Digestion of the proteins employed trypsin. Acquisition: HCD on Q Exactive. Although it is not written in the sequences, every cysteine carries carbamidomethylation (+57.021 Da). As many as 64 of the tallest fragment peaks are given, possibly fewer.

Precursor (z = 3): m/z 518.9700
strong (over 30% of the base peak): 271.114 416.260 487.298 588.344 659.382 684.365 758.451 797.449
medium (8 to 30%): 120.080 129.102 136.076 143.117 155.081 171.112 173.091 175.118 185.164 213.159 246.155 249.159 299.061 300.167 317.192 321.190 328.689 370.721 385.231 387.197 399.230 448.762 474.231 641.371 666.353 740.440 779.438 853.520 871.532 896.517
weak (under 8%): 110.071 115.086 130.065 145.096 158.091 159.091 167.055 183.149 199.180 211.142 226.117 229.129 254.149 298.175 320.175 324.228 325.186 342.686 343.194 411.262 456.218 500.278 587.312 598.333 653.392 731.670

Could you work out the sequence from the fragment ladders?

Taking the precursor at m/z 518.9700 with its charge of 3+, we get a neutral mass of 1553.888 Da.

y series (read from the C-terminus; start 19.018, water plus a proton):
y1 175.118: +156.100 = R
y2 246.155: +71.037 = A
y3 317.192: +71.037 = A
y4 416.260: +99.068 = V
y5 487.298: +71.038 = A
y6 588.344: +101.046 = T
y7 659.382: +71.038 = A
y8 758.451: +99.069 = V
y9 871.532: +113.081 = L/I
MH+ exceeds the last y ion by 683.36, corresponding to a gap (residues unknown)

From a start of one proton (1.007), the b ions read from the N-terminal end:
b? 387.197: +386.190 = a gap (residues unknown)
b? 474.231: +87.034 = S
b? 684.365: +210.134 = a gap, perhaps L/I + P
b? 797.449: +113.084 = L/I
b? 896.517: +99.068 = V

These singly charged ions give only part of the sequence: (386.190 Da)S(210.134 Da)LVATAVAAR. Each L may be isoleucine.

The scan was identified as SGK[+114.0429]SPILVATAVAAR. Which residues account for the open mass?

386.190 = SGK[+114.0429] (calculated 386.191)
210.134 = PI (calculated 210.137)
Its calculated mass is 1553.889 Da, and the precursor gives 1553.888.

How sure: 99%
Ions assigned: 659.382 = y7, 588.344 = y6, 797.449 = b7, 416.260 = y4, 684.365 = b6, 487.298 = y5, 758.451 = y8, 317.192 = y3, 641.371 = y7-H2O, 175.118 = y1, 740.440 = y8-H2O, 399.230 = b7(2+), 474.231 = b4, 387.197 = b3, 321.190 = y7-H2O(2+), 185.164 = LV-CO internal, 896.517 = b8, 779.438 = b7-H2O, 143.117 = VA-CO internal, 666.353 = b6-H2O, 448.762 = b8(2+), 300.167 = y3-NH3, 171.112 = VA internal, 246.155 = y2, 853.520 = y9-H2O, 871.532 = y9, 173.091 = AT internal, 213.159 = LV internal, 370.721 = y8-H2O(2+), 155.081 = AT-H2O internal, 411.262 = SPIL internal, 145.096 = AT-CO internal, 183.149 = PI-CO internal, 211.142 = PI internal, 298.175 = SPI internal, 229.129 = y2-NH3, 342.686 = b6(2+), 456.218 = b4-H2O, 324.228 = PIL internal, 343.194 = VATA internal, 158.091 = y1-NH3